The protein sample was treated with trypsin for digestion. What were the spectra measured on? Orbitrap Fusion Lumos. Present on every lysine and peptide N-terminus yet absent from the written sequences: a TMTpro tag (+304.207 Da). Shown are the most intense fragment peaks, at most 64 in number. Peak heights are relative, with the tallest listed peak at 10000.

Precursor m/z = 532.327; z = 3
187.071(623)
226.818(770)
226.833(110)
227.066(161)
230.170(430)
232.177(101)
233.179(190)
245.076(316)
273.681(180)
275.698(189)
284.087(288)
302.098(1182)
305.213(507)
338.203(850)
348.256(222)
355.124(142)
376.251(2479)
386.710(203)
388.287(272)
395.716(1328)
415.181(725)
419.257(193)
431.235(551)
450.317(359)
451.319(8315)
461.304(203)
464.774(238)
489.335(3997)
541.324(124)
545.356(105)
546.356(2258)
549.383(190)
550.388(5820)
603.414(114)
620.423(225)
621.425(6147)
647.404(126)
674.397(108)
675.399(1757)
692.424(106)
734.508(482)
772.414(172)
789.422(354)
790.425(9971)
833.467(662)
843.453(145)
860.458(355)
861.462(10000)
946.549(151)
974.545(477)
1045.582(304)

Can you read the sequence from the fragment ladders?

The precursor ion at m/z 532.327 carries charge 3+, so its neutral mass is 1593.959 Da.

y-ion ladder, read starting at the C-terminus, from H2O plus a proton (19.018):
y1 451.319: +432.301 = K(+304.21)
y2 550.388: +99.069 = V
y3 621.425: +71.037 = A
y4 734.508: +113.083 = L/I
The last y ion falls 860.46 short of MH+, which corresponds to a gap, left open

The b ions, taken from the N-terminus, build up from a proton (1.007):
b1 376.251: +375.244 = A with the terminal +304.21
b2 489.335: +113.084 = L/I
b3 546.356: +57.021 = G
b4 675.399: +129.043 = E
b5 790.425: +115.026 = D
b6 861.462: +71.037 = A
b7 974.545: +113.083 = L/I
b8 1045.582: +71.037 = A
The last b ion falls 531.37 short of MH+ minus water, which corresponds to possibly K(+304.21) + V

The matching sequence is ALGEDAIAVK, which has a calculated mass of 1593.959 Da. Note that the steps do not separate L from I.

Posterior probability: 0.99
Fragment annotation: 861.462 is b6+ | 790.425 is b5+ | 451.319 is y1+ | 621.425 is y3+ | 550.388 is y2+ | 489.335 is b2+ | 376.251 is b1+ | 546.356 is b3+ | 675.399 is b4+ | 302.098 is internal GED | 415.181 is internal LGED | 833.467 is a6+ | 187.071 is internal GE | 305.213 is cleaved tag | 734.508 is y4+ | 974.545 is b7+ | 245.076 is internal ED | 1045.582 is b8+ | 284.087 is internal GED-H2O | 348.256 is a1+ | 275.698 is y2++ | 772.414 is b5-H2O+ | 227.066 is internal ED-H2O | 946.549 is a7+ | 843.453 is b6-H2O+ | 647.404 is a4+ | 603.414 is y3-H2O+